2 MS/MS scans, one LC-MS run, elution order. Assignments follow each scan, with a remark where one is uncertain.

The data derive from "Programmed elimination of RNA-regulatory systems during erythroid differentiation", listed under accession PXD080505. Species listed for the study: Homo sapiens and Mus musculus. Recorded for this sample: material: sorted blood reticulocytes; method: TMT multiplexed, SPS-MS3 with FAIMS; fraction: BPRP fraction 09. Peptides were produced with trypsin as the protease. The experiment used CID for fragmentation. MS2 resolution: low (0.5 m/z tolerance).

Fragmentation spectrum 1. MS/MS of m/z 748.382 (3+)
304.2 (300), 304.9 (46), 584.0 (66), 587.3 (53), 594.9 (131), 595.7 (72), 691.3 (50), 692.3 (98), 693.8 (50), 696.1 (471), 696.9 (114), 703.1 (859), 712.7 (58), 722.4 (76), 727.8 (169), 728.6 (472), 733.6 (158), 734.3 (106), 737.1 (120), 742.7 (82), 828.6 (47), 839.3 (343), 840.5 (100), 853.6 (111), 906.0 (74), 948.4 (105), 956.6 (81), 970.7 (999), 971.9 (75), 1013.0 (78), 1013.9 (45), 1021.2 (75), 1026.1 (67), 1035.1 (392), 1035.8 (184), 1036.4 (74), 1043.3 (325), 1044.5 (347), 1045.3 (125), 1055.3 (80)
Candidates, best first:
- (tmt)-K(tmt)HEAIETDTAAYEER + a sodium ion in place of a proton (+21.982 Da) (site open) (prob. 0.90)
Identified fragments: 304.2 = y2, 587.3 = b1, 594.9 = b6²⁺ or y10-H2O²⁺, 696.1 = y12²⁺, 703.1 = b8²⁺, 742.7 = p-H2O³⁺, 839.3 = y7, 840.5 = y7+i, 853.6 = b3, 906.0 = b12²⁺, 970.7 = b13²⁺, 1026.1 = b14-H2O²⁺, 1035.1 = b14²⁺, 1055.3 = y9

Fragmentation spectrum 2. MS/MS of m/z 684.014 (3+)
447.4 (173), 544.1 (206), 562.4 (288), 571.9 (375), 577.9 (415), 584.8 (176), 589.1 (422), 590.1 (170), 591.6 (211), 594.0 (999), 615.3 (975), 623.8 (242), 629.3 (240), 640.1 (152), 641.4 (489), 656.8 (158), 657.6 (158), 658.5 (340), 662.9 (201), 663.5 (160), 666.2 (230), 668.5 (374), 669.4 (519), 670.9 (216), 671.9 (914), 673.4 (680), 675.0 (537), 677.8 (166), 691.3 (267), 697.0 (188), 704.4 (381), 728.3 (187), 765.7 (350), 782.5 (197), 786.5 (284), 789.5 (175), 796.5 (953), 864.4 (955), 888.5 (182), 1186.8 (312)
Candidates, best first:
- (tmt)-DVM(ox)IC(cam)PDTS(-h2o)LEDAK(tmt) (prob. 0.15)
- (tmt)-DVM(ox)IC(cam)PDTSLE(-h2o)DAK(tmt) (prob. 0.10)
- (tmt)-DVM(ox)IC(cam)PDTSLED(-h2o)AK(tmt) (prob. 0.05)
Identified fragments, assuming the first: 447.4 = y2, 562.4 = y3, 589.1 = b8²⁺, 594.0 = y9²⁺, 623.8 = b9²⁺, 691.3 = y4, 704.4 = b4, 786.5 = y5-H2O, 864.4 = b5, 1186.8 = y9